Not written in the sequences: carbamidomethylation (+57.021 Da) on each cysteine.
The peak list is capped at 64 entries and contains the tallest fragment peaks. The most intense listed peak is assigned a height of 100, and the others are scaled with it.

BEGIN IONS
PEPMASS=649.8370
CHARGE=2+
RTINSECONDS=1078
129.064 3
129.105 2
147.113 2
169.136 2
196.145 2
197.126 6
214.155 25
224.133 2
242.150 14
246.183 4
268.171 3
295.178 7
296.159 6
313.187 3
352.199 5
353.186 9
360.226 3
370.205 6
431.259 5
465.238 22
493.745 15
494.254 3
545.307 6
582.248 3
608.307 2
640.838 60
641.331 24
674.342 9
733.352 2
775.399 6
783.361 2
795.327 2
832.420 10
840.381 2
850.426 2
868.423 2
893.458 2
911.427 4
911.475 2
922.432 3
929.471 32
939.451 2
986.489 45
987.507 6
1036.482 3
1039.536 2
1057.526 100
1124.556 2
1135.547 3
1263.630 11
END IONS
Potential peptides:
1) QIAGPGTENANVK, 99%
Bond coverage: 11 of 12 | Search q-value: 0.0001 | Observed mass: 1297.659 Da | Order not fixed by the main ion series: Q1-I2
Ion assignments:
y(1)	147.113
y(2)	246.183
y(3)	360.226
y(4)	431.259
y(5)	545.307
y(6)	674.342
y(7)	775.399
y(8)	832.420
y(9)	929.471
y(9)++	465.238
y(10)	986.489
y(10)++	493.745
y(11)	1057.526
b(2)	242.150
b(3)	313.187
b(4)	370.205
b(9)	868.423
b(10)	939.451
y(9)-H2O	911.475
y(11)-H2O	1039.536
b(3)-H2O	295.178
b(3)-NH3	296.159
b(4)-H2O	352.199
b(4)-NH3	353.186
b(7)-NH3	608.307
b(10)-NH3	922.432
b(11)-NH3	1036.482
b(12)-NH3	1135.547
a(2)	214.155
precursor-H2O++	640.838
precursor-NH3++	641.331
internal-AG	129.064

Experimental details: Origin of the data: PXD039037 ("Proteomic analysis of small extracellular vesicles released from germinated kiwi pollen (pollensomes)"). The sample under study is from Actinidia chinensis. Sample conditions: material: extracellular vesicles from pollen; treatment: germinated pollen; medium: germination medium (10% sucrose, boric acid, calcium nitrate). Enzyme used for proteolysis: trypsin. Instrument = TripleTOF 6600.